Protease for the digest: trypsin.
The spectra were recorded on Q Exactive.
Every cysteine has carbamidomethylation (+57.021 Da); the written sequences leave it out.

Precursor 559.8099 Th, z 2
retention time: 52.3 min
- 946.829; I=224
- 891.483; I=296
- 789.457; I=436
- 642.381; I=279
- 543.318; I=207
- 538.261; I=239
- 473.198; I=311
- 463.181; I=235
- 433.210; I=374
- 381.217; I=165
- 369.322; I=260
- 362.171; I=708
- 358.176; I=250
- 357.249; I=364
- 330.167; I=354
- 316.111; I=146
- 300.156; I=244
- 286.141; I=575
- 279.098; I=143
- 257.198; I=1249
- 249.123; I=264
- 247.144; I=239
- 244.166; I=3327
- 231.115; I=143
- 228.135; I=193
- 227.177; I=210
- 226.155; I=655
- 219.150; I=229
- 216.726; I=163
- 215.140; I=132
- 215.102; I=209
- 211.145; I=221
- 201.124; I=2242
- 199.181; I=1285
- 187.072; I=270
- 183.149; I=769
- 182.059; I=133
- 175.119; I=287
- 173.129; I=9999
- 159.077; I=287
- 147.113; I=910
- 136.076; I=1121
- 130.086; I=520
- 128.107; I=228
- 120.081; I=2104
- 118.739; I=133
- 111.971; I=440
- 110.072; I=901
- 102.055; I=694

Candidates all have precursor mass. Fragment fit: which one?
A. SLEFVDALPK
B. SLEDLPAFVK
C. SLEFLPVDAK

The answer is A.

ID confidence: very strong, 99%
Annotation: 102.055 = E immonium, 120.081 = F immonium, 130.086 = y1-NH3, 147.113 = y1, 159.077 = DA-CO internal, 173.129 = a2, 183.149 = LP-CO internal, 187.072 = DA internal, 201.124 = b2, 211.145 = LP internal, 215.102 = VD internal, 219.150 = FV-CO internal, 226.155 = y2-H2O, 244.166 = y2, 247.144 = FV internal, 286.141 = VDA internal, 300.156 = DAL internal, 330.167 = b3, 357.249 = y3, 362.171 = FVD internal, 433.210 = FVDA internal, 543.318 = y5, 642.381 = y6, 789.457 = y7